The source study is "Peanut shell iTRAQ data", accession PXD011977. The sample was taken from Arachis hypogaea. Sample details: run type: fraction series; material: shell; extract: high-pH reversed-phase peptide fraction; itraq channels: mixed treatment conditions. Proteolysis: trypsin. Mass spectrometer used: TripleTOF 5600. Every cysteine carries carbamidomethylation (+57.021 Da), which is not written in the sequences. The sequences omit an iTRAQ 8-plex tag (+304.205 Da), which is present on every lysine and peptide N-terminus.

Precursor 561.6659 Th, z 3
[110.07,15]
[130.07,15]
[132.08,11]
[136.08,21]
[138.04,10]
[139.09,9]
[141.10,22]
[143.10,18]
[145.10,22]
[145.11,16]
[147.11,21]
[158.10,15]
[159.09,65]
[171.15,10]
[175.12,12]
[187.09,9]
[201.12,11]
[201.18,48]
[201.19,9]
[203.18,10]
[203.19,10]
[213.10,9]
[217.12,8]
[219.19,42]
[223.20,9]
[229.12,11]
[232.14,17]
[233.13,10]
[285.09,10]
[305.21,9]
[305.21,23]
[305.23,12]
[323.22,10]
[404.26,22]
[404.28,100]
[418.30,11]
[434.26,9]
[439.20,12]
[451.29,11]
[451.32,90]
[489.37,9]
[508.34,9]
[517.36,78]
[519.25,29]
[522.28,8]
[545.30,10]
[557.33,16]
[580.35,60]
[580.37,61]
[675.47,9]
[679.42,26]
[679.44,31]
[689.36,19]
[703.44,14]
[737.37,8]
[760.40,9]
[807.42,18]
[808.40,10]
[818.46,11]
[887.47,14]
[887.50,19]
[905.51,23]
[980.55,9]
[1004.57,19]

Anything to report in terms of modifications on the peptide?
Yes. To report: deamidation on N4.

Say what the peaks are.
b1	404.28
y1	451.32
b2	517.36
immonium W	159.09
y2	580.37
y3	679.44
b5	905.51
b5-H2O	887.50
b6	1004.57
b3	703.44
b4	818.46
y6	980.55
a2	489.37

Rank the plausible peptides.
VLWN(deam)SVVEK 0.99

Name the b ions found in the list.
b1, b2, b3, b4, b5 and b6.

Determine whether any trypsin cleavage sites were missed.
Missed cleavages: none.

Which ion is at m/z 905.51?
The ion at m/z 905.51 is b5, corresponding to the first 5 residues (VLWNS), charge 1+.